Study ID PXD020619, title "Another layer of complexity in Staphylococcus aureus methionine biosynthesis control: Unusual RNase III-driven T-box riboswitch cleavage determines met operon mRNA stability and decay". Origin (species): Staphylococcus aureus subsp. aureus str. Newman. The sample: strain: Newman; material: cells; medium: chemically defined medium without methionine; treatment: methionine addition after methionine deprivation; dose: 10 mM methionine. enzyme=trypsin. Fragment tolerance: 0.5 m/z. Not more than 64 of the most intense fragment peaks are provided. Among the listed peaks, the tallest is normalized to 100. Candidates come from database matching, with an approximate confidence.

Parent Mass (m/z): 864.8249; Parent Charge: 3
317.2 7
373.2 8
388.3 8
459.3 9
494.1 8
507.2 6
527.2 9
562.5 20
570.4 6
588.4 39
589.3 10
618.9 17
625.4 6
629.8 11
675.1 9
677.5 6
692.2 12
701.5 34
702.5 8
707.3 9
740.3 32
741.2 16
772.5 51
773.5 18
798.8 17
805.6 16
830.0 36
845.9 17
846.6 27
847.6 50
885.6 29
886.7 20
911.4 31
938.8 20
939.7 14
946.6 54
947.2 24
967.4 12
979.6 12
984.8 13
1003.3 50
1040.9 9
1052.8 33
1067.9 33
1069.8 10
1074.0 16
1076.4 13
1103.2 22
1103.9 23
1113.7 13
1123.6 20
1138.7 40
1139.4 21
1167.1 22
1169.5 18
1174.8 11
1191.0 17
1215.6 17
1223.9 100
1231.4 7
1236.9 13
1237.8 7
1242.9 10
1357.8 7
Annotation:
317.2	y3
388.3	y4
459.3	y5
588.4	y6
701.5	y7
772.5	y8
885.6	y9
1113.7	y11
1242.9	y12
1052.8	b9
1123.6	b10
562.5	b10²⁺
1236.9	b11
618.9	b11²⁺
740.3	b13²⁺
911.4	b16²⁺
946.6	b17²⁺
1003.3	b18²⁺
1067.9	b19²⁺
1103.2	b20²⁺
1138.7	b21²⁺
1167.1	b22²⁺
1223.9	b23²⁺
570.4	y6-H2O
589.3	y6 isotope
702.5	y7 isotope
773.5	y8 isotope
886.7	y9 isotope
1237.8	b11 isotope
Candidate peptides: {"K(cam)VVQDQIALAINEEVLALEAAGIK": 0.40, "KVVQD(cam)QIALAINEEVLALEAAGIK": 0.30}
The peaks do not settle the modification site.
Precursor neutral mass: 2591.453 Da